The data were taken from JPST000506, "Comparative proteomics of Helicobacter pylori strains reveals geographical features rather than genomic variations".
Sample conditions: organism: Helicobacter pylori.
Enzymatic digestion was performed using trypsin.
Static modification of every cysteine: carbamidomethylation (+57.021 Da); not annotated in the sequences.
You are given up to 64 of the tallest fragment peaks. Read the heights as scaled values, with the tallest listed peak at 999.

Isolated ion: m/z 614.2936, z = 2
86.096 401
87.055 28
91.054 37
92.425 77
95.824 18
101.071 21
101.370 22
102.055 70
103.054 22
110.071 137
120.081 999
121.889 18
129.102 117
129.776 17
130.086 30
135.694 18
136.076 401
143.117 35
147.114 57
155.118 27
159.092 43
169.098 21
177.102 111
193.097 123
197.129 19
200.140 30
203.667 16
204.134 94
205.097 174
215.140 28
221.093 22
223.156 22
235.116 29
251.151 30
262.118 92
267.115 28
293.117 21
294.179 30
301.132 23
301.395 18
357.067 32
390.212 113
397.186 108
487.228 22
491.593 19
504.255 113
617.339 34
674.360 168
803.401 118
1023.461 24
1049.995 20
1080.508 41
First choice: FGGYEGINWGK, probability 0.99
Elemental formula: C58H78N14O16
Theoretical neutral mass: 1226.5720 Da
Explained intensity: 78%
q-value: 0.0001
Neutral mass: 1226.573 Da
Stretches of unproven order: none
Peak labels: 147.114 y1, 204.134 y2, 390.212 y3, 504.255 y4, 617.339 y5, 674.360 y6, 803.401 y7, 1080.508 y10, 205.097 b2, 262.118 b3, 129.102 y1-H2O, 130.086 y1-NH3, 487.228 y4-NH3, 177.102 a2, 193.097 int. GY-CO, 221.093 int. GY, 86.096 L/I immonium, 87.055 N immonium, 102.055 E immonium, 120.081 F immonium, 136.076 Y immonium, 159.092 W immonium